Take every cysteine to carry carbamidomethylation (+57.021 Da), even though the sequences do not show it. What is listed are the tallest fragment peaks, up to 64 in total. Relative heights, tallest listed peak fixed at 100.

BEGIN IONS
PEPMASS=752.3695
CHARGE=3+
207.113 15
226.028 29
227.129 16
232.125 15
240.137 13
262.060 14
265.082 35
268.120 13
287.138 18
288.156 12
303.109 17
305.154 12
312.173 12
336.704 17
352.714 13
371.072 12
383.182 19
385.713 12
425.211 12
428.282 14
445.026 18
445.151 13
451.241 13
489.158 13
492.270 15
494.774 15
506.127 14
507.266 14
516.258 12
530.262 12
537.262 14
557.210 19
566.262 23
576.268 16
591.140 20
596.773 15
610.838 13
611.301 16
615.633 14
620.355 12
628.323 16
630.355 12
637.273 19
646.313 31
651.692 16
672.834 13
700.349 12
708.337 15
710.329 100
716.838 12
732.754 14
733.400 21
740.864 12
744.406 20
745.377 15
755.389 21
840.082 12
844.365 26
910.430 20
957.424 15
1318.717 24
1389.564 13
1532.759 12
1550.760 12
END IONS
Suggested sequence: GTVSDDISSLLQESLGSM(ox)PFR
Probability correct: 60%
Other candidates: other (40%)
Fragment ions: {"710.329": "y6", "910.430": "y8", "740.864": "y13²⁺", "1550.760": "y14-NH3", "240.137": "b3-H2O", "557.210": "b6-H2O", "844.365": "b9-H2O"}

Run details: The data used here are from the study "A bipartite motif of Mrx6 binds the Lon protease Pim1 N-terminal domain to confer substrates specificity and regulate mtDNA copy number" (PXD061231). The sample comes from Saccharomyces cerevisiae. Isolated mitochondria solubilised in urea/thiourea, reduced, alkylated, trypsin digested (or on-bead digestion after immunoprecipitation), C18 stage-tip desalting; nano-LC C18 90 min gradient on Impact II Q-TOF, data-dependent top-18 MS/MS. The sample: material: mitochondria. Digestion: trypsin. Acquisition was done on impact II. Note that fragments of known charge are reported as if singly charged.